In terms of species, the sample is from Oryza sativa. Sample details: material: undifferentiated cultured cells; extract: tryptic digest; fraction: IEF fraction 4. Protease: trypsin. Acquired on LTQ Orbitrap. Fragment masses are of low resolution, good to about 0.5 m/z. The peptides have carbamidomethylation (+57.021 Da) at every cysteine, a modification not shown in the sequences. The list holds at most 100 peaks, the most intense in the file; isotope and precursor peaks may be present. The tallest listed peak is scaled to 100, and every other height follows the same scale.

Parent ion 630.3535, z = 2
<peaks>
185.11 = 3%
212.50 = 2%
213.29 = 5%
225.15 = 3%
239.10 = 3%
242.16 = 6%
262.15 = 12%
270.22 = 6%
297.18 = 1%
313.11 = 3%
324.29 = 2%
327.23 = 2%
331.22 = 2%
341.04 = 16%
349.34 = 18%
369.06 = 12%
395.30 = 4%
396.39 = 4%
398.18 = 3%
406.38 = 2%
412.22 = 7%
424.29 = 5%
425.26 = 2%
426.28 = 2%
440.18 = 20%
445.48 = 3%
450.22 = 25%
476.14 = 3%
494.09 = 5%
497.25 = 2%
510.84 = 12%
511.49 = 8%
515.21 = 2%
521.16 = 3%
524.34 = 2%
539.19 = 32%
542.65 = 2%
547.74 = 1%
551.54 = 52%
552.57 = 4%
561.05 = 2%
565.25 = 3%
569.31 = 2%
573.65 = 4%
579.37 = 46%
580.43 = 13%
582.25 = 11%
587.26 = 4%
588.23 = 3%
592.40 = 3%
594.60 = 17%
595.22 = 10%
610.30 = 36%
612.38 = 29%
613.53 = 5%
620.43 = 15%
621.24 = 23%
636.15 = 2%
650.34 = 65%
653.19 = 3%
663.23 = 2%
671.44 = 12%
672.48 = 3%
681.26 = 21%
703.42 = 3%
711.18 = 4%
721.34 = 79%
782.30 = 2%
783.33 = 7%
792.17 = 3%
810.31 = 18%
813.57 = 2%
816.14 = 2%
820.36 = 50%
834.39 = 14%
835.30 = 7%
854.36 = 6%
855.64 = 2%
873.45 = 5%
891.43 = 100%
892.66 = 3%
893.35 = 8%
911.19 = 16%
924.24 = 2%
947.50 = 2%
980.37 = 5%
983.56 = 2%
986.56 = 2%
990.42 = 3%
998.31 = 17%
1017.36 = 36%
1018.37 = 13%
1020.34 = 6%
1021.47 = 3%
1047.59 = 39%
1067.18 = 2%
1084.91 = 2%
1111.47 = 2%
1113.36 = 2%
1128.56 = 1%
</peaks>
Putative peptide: LVGVAVAAETSSR - high, 99%
PTMs: none; Formula: C53H94N16O19; Calculated monoisotopic mass: 1258.6881 Da; Matched intensity: 63%; Cleavages seen: 10 of 12; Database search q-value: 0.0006; Stretches of unproven order: L1-V2, S12-R13
Peaks accounted for: 185.11 is a2, 213.29 is b2, 242.16 is a3, 262.15 is y2, 270.22 is b3, 349.34 is y3, 369.06 is b4, 412.22 is a5, 440.18 is b5, 450.22 is y4, 521.16 is b6-H2O, 539.19 is b6, 579.37 is y5, 580.43 is y5 isotope, 582.25 is a7, 592.40 is b7-H2O, 610.30 is b7, 621.24 is prec-H2O++, 650.34 is y6, 681.26 is b8, 703.42 is y7-H2O, 721.34 is y7, 810.31 is b9, 820.36 is y8, 873.45 is y9-H2O, 891.43 is y9, 893.35 is b10-H2O, 980.37 is b11-H2O, 990.42 is y10, 998.31 is b11, 1047.59 is y11